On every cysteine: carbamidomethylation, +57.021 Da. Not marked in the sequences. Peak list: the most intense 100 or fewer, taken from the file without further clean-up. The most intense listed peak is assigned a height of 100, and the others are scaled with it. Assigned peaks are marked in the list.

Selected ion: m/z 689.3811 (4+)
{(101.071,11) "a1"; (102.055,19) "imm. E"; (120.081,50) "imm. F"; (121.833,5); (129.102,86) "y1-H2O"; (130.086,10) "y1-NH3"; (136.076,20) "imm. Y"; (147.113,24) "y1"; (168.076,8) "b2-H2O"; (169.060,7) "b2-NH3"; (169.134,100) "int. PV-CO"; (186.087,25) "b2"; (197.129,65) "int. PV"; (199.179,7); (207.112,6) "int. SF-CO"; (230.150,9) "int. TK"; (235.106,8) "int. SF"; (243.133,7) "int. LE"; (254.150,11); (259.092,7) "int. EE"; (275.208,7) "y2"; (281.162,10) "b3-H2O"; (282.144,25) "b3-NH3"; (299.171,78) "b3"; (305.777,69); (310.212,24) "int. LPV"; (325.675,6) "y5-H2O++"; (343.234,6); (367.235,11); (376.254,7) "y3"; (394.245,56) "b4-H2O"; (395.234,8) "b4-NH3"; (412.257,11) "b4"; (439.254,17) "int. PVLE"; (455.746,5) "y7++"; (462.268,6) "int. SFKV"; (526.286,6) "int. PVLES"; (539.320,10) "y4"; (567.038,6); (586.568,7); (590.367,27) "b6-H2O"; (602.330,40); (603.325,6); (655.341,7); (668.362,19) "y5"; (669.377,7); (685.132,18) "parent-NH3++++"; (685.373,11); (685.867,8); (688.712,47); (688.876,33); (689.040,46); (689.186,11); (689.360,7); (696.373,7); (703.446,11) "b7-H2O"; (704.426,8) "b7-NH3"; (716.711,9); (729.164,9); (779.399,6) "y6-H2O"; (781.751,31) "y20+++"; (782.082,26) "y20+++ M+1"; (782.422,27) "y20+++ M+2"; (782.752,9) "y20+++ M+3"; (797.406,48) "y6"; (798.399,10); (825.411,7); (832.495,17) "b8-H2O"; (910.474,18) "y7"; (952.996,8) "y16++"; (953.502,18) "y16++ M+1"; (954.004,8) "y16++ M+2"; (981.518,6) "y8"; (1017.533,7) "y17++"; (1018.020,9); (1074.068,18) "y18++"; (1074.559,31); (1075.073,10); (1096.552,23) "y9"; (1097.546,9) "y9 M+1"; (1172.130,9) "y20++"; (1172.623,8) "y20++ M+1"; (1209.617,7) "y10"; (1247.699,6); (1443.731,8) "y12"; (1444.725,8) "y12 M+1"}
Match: QGLLPVLESFKVSFLS(fo)ALEEYTKK
Match confidence: highly likely, 90%
Competing matches: nothing close
Elemental formula: C129H204N28O38
Calculated mass: 2753.4891 Da
Matched intensity: 72%
Protein: Apolipoprotein A-I (APOA1, P02647)
Residues: 240-263
Taxon: Homo sapiens
Stretches of unproven order: Q1-G2, P5-V6, S9-V12, S13-F14

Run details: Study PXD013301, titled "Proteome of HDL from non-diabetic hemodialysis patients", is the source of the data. Species sampled: Homo sapiens. Experimental condition: material: HDL from plasma; clinical group: hemodialysis, non-diabetic. enzyme=trypsin. Instrument = Q Exactive.